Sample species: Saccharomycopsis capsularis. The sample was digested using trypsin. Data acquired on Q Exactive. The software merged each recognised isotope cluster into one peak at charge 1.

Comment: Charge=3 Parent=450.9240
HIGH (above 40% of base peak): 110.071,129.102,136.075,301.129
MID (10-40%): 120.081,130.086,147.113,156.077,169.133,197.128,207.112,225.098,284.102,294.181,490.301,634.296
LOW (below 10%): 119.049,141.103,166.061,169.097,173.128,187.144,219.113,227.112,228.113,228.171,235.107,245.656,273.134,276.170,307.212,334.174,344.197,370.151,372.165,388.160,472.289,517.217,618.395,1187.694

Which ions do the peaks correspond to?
[(147.113, "y1 +K"), (294.181, "y2 +F"), (197.128, "y3²⁺ +V"), (490.301, "y4 +P"), (245.656, "y4²⁺"), (618.395, "y5 +K"), (1187.694, "y10"), (301.129, "b2 +YH"), (388.160, "b3 +S"), (634.296, "b5 +FV"), (129.102, "y1-H2O"), (130.086, "y1-NH3"), (276.170, "y2-H2O"), (472.289, "y4-H2O"), (370.151, "b3-H2O"), (517.217, "b4-H2O"), (273.134, "a2"), (207.112, "int. SF-CO"), (225.098, "int. HS"), (228.171, "int. VK"), (235.107, "int. SF"), (334.174, "int. SFV"), (344.197, "int. PVF"), (372.165, "int. HSF"), (110.071, "imm H"), (120.081, "imm F"), (136.075, "imm Y")]

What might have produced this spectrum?
YHSFVVKPVFK
ID confidence: 0.99

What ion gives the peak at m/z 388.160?
Peak at m/z 388.160, assigned b3: the first 3 residues (YHS), charge 1+.

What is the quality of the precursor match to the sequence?
Referenced to the computed m/z of 450.9238, the error is +0.4 ppm.

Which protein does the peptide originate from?
Glycolipid transfer protein domain-containing protein (DASC09_034220, A0AAV5QNI5, Saccharomycopsis crataegensis), residues 134 to 144.

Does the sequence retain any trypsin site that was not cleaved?
None.